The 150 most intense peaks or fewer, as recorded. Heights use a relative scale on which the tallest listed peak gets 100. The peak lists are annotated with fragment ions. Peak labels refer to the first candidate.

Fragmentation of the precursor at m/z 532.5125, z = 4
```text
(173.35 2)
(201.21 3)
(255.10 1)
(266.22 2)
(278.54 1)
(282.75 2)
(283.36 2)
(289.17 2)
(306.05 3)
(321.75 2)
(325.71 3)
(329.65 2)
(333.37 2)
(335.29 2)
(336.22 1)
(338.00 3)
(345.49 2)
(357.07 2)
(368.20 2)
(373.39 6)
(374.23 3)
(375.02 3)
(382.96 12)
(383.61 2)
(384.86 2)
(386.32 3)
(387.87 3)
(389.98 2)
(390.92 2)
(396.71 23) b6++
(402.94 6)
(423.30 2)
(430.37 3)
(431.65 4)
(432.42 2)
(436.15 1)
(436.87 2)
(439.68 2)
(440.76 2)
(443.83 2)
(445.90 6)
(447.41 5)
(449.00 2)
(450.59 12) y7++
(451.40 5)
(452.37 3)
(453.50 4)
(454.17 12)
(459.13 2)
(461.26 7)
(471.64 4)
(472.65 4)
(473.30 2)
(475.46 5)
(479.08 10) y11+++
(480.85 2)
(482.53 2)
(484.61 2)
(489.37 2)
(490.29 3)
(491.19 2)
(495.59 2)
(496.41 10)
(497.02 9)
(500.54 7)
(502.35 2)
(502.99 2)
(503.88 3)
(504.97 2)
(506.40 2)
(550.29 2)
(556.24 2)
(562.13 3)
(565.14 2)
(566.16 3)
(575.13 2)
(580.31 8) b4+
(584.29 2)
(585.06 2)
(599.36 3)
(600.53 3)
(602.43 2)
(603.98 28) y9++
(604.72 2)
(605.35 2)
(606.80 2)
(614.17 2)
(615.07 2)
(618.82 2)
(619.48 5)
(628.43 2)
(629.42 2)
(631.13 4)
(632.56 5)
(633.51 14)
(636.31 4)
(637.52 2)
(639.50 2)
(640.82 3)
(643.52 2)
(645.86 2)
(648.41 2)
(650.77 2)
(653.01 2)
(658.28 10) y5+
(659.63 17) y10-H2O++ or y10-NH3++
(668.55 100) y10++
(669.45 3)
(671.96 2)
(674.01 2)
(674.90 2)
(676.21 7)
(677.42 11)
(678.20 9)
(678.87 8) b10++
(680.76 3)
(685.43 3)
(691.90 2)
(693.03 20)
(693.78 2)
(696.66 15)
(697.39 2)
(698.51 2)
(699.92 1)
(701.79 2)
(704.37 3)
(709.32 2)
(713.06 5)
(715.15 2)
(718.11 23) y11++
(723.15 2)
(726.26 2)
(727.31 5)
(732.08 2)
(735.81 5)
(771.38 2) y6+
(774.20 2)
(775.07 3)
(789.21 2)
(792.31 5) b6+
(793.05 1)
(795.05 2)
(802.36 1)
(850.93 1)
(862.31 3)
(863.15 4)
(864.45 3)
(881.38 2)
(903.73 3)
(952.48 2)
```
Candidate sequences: {"[+57.0215]-QHPC[+57.0215]LVEFC[+57.0215]KLPEQER": "low", "QH[+57.0215]PC[+57.0215]LVEFC[+57.0215]KLPEQER": "very low"}
The doubt is over which residue is modified.
Protein match: Ryanodine receptor 2 (Ryr2, E9Q401)
Protein's organism: Mus musculus

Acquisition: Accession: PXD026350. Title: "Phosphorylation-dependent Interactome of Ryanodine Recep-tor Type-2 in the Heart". Sampled organism(s): Mus musculus. Recorded for this sample: material: heart ventricle lysate. Proteins were subjected to digestion with trypsin. Precursors were fragmented using CID; instrument: LTQ Orbitrap Discovery. The fragment scans are low resolution (about ±0.5 m/z).